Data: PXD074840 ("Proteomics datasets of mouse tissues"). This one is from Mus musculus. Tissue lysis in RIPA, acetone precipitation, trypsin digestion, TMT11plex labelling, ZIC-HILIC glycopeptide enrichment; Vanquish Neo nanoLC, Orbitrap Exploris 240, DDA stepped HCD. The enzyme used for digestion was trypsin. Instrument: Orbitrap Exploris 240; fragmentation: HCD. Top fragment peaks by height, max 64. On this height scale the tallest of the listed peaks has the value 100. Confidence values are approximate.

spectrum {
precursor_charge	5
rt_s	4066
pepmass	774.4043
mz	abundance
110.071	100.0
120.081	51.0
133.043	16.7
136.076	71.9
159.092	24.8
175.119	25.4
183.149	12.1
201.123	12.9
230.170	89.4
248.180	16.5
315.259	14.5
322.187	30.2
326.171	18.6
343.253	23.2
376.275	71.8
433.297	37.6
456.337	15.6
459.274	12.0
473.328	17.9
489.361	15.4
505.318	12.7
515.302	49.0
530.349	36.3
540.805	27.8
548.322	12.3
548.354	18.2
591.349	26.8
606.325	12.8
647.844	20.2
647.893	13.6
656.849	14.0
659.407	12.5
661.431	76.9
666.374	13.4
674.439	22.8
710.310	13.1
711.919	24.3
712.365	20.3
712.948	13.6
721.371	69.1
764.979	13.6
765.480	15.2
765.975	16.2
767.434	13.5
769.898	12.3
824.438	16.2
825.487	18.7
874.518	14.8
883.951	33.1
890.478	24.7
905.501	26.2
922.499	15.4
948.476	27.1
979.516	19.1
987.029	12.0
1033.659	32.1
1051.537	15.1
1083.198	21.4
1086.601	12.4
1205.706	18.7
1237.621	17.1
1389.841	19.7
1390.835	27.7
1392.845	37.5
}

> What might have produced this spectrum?
1. [TMT6plex]-RGFEVVYMTEPIDEYC[Carbamidomethyl]VQQLK[TMT6plex]EFDGK[TMT6plex]	0.99

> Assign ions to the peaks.
120.081 imm F
133.043 imm C(cam)
136.076 imm Y
230.170 intact tag
326.171 internal-PID
376.275 y1
433.297 y2
459.274 b6(2+)
540.805 b7(2+)
548.322 y3
591.349 y6(2+)
606.325 b8(2+)
647.844 b9-H2O(2+)
647.893 y7(2+)
656.849 b9(2+)
711.919 y8(2+)
712.365 b10-H2O(2+)
721.371 b10(2+)
767.434 y9-NH3(2+)
769.898 b11(2+)
824.438 y5
825.487 y10(2+)
883.951 b13(2+)
905.501 y11(2+)
948.476 b14(2+)
987.029 y12(2+)

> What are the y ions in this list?
y1, y2, y3, y5, y6, y7, y8, y10, y11 and y12.

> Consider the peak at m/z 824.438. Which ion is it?
The ion observed at m/z 824.438 is y5. It represents the last 5 residues (EFDGK), charge 1+.

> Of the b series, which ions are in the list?
b6, b7, b8, b9, b10, b11, b13 and b14.

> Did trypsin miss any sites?
2, after R1 and K21.